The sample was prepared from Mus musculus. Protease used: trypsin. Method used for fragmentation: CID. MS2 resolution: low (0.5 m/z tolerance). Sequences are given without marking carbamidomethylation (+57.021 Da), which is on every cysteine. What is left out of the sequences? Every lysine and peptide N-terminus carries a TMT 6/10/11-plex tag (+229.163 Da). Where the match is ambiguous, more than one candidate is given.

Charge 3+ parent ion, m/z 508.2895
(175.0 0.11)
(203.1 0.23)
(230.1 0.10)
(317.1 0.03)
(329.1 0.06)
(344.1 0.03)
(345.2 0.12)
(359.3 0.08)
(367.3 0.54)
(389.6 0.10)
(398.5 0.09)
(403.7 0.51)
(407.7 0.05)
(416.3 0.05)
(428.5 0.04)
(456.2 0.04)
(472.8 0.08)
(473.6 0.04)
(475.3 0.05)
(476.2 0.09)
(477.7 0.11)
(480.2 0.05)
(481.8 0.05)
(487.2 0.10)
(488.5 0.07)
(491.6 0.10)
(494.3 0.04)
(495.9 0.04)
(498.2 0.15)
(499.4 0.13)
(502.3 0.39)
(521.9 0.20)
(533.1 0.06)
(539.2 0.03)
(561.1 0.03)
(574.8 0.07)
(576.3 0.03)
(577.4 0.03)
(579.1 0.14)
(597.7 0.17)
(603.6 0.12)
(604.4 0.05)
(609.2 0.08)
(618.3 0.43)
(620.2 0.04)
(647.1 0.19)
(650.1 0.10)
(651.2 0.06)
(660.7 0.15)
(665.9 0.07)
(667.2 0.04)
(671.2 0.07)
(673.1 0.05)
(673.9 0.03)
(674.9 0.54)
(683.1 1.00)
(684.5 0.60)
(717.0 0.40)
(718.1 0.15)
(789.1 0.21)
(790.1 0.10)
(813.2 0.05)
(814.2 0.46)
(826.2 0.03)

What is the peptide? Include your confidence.
VSYARPSSASIR (confidence 99%)

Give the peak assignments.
{"175.0": "y1", "533.1": "y5", "620.2": "y6", "717.0": "y7", "359.3": "y7 2+", "472.8": "y9 2+", "597.7": "y11 2+", "329.1": "b1", "416.3": "b2", "579.1": "b3", "650.1": "b4", "403.7": "b5 2+", "539.2": "b8 2+", "574.8": "b9 2+", "618.3": "b10 2+", "674.9": "b11 2+", "561.1": "b3-H2O", "609.2": "b10-H2O 2+", "502.3": "p-H2O 3+", "718.1": "y7 isotope"}

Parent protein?
ELAV-like protein 4 (Elavl4, Q61701), residues 124 to 135; it is shared, with other genes numbering 2.